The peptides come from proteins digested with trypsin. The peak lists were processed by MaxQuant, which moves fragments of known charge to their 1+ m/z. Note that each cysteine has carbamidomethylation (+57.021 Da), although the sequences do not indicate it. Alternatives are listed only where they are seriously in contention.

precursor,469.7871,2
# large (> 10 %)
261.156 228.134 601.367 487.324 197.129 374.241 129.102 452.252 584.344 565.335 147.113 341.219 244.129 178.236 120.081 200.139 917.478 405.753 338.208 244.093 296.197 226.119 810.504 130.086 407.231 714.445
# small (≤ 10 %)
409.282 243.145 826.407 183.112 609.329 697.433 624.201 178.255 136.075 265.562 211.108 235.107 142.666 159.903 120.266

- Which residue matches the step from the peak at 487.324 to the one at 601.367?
  The distance between the peaks is 114.043, which fits the residue mass of asparagine (N), 114.043.

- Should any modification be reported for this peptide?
  Yes, the peptide has cyclisation to pyroglutamate on the N-terminus.

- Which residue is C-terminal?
  Lysine, K.

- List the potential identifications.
  #1 (-17.03)-QLLNLINK (prob. 99%)

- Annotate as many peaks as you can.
  129.102 y(1)-H2O; 130.086 y(1)-NH3; 147.113 y(1); 197.129 a(2); 200.139 LN-CO internal; 228.134 LN internal; 243.145 y(2)-H2O; 244.129 y(2)-NH3; 261.156 y(2); 338.208 b(3); 341.219 LLN internal; 374.241 y(3); 452.252 b(4); 487.324 y(4); 565.335 b(5); 584.344 y(5)-NH3; 601.367 y(5); 714.445 y(6); 810.504 y(7)-NH3

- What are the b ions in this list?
  b3, b4 and b5.

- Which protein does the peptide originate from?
  Methionine aminopeptidase 2 (LOC126911968, A0A9R0E1T7, Spodoptera frugiperda), residues 393 to 400 (not unique: other genes encoding it, 2).

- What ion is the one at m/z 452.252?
  The identity of the m/z 452.252 peak is b(4): the first 4 residues (QLLN), charge 1+.